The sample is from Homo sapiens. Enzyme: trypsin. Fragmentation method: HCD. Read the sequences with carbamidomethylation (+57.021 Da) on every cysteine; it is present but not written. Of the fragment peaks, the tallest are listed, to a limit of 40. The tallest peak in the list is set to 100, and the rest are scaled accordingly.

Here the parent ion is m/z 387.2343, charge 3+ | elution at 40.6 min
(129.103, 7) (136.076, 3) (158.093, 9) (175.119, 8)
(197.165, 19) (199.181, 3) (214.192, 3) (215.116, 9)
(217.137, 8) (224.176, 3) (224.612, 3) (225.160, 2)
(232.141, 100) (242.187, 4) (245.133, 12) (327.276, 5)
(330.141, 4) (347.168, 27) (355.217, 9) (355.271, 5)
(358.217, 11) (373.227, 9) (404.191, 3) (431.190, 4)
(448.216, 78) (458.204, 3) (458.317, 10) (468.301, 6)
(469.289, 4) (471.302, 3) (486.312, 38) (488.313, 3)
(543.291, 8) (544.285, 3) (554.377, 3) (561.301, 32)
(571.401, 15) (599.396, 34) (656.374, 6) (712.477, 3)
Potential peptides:
#1 KLMILITDGR | 99%
Mods: none | Chemical formula: C51H94N14O14S | Calculated monoisotopic mass: 1158.6795 Da | Bond coverage: 8 of 9 | Taxon: Homo sapiens | Neutral mass: 1158.681 Da
Fragment matches: 175.119 [y1+ +R], 232.141 [y2+ +G], 347.168 [y3+ +D], 448.216 [y4+ +T], 224.612 [y4++], 561.301 [y5+ +I], 242.187 [b2+ +KL], 373.227 [b3+ +M], 486.312 [b4+ +I], 599.396 [b5+ +L], 712.477 [b6+ +I], 158.093 [y1-NH3+], 215.116 [y2-NH3+], 330.141 [y3-NH3+], 431.190 [y4-NH3+], 543.291 [y5-H2O+], 656.374 [y6-H2O+], 224.176 [b2-H2O+], 225.160 [b2-NH3+], 355.217 [b3-H2O+], 468.301 [b4-H2O+], 469.289 [b4-NH3+], 214.192 [a2+], 458.317 [a4+], 571.401 [a5+], 217.137 [internal-LM-CO], 245.133 [internal-LM], 358.217 [internal-LMI], 471.302 [internal-LMIL]